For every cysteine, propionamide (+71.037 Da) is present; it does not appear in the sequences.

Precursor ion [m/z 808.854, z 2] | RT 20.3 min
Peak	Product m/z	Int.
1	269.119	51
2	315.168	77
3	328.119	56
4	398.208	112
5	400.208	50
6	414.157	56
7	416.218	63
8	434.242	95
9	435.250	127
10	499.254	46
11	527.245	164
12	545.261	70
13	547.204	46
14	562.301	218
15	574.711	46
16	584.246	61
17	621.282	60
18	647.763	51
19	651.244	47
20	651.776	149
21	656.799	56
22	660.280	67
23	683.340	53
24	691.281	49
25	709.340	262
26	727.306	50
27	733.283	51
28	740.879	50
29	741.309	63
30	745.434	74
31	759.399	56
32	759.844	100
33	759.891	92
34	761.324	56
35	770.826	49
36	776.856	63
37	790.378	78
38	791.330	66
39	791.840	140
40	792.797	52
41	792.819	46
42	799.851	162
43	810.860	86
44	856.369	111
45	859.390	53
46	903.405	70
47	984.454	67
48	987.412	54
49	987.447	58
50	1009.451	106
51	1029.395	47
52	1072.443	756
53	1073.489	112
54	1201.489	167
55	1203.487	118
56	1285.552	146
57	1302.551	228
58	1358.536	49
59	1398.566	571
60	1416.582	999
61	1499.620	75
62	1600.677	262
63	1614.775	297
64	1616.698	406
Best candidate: TVNTESEM(ox)M(ox)QCLK
Certainty: confident
Theoretical neutral mass: 1615.6892 Da; Explained intensity: 58%; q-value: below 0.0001; Source protein: Kinesin-like protein KIF21A (KIF21A, Q7Z4S6); Position in protein: 194-206; Species: Homo sapiens
Labelled peaks: 315.168 [b3] | 398.208 [b4-H2O] | 416.218 [b4] | 434.242 [y3] | 527.245 [b5-H2O] | 545.261 [b5] | 562.301 [y4] | 651.776 [y10++] | 709.340 [y5] | 761.324 [b7] | 776.856 [precursor-CH4SO++] | 799.851 [precursor-H2O++] | 856.369 [y6] | 1072.443 [y8] | 1201.489 [y9] | 1302.551 [y10] | 1398.566 [y11-H2O] | 1416.582 [y11] | 1616.698 [precursor]

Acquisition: Taxon: Homo sapiens. Conditions of this sample: material: cerebral cortex; clinical group: Alzheimer disease; extract: sarkosyl-insoluble fraction. The protease used was trypsin. The instrument used was timsTOF Pro.